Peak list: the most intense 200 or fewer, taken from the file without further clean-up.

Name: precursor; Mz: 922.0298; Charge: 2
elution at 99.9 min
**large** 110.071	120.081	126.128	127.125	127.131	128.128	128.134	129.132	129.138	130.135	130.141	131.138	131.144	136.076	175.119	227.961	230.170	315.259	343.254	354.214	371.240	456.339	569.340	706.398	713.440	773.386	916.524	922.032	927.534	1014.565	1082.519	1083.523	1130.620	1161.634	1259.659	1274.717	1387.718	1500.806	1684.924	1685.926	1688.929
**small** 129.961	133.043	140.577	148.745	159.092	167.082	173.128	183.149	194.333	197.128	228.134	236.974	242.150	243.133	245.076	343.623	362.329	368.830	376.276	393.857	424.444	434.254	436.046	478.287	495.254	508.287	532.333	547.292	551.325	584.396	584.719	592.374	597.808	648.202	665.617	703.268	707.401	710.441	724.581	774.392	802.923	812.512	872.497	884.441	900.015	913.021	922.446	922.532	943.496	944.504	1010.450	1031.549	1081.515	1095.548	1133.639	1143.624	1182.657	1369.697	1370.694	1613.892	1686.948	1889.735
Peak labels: y1 +R at 175.119, y3 +PV at 371.240, y5 +PT at 569.340, y8 +SFI at 916.524, y9 +D at 1031.549, y10 +V at 1130.620, y11 +E at 1259.659, y12 +Q at 1387.718, y13 +L at 1500.806, b1 +(+229.16)-L at 343.254, b2 +L at 456.339, b3 +Q at 584.396, b4 +E at 713.440, b5 +V at 812.512, b6 +D at 927.534, b7 +S at 1014.565, b8 +F at 1161.634, b9 +I at 1274.717, y3-17 at 354.214, y5-18 at 551.325, y12-17 at 1370.694, b8-18 at 1143.624, a1 at 315.259, a8 at 1133.639, parent-18^2 at 913.021, parent^2 at 922.032, internal PV at 197.128, internal LQ at 242.150, imm(F) at 120.081, intact tag at 230.170, reporter ion at 126.128, reporter ion at 127.125, reporter ion at 127.131, reporter ion at 128.128, reporter ion at 128.134, reporter ion at 129.132, reporter ion at 129.138, reporter ion at 130.135, reporter ion at 130.141, reporter ion at 131.138, reporter ion at 131.144, parent^2 isotope at 922.532
Match: (+229.16)-LLQEVDSFIPTPVR [0.99]
Modified residues: a TMT 6/10/11-plex tag on the N-terminus
Elemental formula: C82[13C]4H140N19[15N]O24
Calculated monoisotopic mass: 1842.0454 Da
Error: -0.2 ppm
Explained intensity: 63%
Bond coverage: 11 of 13
Neutral mass: 1842.045 Da

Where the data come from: The sample under study is from Drosophila melanogaster. Sample details: material: embryos; time: 18-24 h after egg laying; extract: anti-HA immunoprecipitation; mixed conditions: BRWD3-HA IP and Oregon-R control IP, 3 replicates each. The peptides result from digestion with trypsin. Instrument used: Orbitrap Fusion. Fragmentation used: HCD.